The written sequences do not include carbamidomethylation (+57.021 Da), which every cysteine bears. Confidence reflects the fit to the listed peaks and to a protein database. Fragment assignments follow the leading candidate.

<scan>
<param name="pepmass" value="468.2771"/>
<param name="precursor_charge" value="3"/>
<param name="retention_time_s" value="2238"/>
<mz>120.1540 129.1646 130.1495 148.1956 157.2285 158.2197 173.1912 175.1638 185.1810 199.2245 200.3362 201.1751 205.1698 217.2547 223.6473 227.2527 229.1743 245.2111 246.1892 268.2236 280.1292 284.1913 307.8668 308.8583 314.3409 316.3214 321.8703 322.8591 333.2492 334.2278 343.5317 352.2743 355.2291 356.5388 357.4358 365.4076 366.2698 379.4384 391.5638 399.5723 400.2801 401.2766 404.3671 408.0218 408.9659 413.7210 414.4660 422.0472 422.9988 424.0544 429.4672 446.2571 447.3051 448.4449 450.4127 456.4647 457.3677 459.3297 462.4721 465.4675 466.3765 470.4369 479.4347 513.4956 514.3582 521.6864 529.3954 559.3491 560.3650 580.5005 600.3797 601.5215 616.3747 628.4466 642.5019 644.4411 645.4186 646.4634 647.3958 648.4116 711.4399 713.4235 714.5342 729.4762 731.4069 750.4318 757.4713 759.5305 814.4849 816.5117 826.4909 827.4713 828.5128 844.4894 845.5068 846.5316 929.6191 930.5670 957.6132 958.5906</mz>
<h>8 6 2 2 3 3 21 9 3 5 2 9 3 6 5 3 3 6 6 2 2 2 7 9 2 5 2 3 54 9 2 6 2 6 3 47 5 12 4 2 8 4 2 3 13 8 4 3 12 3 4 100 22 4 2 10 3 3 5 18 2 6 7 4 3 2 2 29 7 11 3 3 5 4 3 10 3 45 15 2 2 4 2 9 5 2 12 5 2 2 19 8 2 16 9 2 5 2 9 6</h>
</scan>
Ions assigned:
  559.3491 y5
Assignment: DKRPFLSIISAR, 0.60

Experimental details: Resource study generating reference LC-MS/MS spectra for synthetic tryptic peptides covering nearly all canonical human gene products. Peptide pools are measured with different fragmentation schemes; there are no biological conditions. Experimental condition: run type: standard. Precursors were fragmented using HCD. Material: synthetic peptides.